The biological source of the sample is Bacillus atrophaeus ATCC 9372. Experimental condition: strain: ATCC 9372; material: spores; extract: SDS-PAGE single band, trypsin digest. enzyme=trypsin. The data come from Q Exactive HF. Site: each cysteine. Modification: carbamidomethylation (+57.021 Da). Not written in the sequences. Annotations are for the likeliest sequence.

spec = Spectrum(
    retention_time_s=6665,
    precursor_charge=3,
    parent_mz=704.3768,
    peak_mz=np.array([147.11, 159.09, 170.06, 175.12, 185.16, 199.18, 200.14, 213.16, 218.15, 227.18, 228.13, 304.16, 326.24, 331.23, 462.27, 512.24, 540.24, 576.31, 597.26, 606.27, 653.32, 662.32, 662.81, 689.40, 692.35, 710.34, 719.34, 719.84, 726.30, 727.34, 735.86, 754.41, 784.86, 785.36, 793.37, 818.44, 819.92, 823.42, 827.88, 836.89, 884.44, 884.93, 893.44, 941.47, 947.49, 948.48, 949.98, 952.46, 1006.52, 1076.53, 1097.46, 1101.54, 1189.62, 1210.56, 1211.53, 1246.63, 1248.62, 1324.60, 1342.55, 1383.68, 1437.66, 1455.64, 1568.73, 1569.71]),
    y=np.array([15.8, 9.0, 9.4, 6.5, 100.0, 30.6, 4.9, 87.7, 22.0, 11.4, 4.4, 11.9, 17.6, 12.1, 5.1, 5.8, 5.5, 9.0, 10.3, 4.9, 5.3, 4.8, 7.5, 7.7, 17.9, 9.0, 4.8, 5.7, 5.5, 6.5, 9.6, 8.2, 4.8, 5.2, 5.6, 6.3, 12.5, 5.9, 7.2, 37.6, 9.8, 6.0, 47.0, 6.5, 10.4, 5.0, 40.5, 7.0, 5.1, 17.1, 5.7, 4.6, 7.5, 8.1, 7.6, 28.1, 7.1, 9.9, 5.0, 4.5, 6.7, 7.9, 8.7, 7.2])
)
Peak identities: 147.11 [y1+]; 185.16 [a2+]; 199.18 [int(LI-CO)]; 200.14 [y2-H2O+]; 213.16 [b2+]; 218.15 [y2+]; 227.18 [int(LI)]; 228.13 [int(LN)]; 326.24 [b3+]; 331.23 [y3+]; 462.27 [y4+]; 576.31 [y5+]; 689.40 [y6+]; 692.35 [y12++]; 727.34 [y13-NH3++]; 735.86 [y13++]; 784.86 [y14-NH3++]; 785.36 [y14-NH3++ iso1]; 793.37 [y14++]; 818.44 [y7+]; 827.88 [y15-H2O++]; 836.89 [y15++]; 884.44 [y16-H2O++]; 884.93 [y16-NH3++]; 893.44 [y16++]; 941.47 [y17-NH3++]; 947.49 [y8+]; 949.98 [y17++]; 1006.52 [y18++]; 1076.53 [y9+]; 1189.62 [y10+]; 1246.63 [y11+]; 1383.68 [y12+]; 1568.73 [y14-NH3+]
ID: VLIISDSHGLEEELNMIAK
Reliability: firm
Molecular formula: C92H155N23O31S | Monoisotopic mass: 2110.0980 Da | Intensity explained: 74% | Bond coverage: 18 of 18 | Protein: Phosphoesterase (BATR1942_11940, A0ABM5LZI2) | Location: 3-21 | Taxon: Bacillus atrophaeus | Stretches of unproven order: none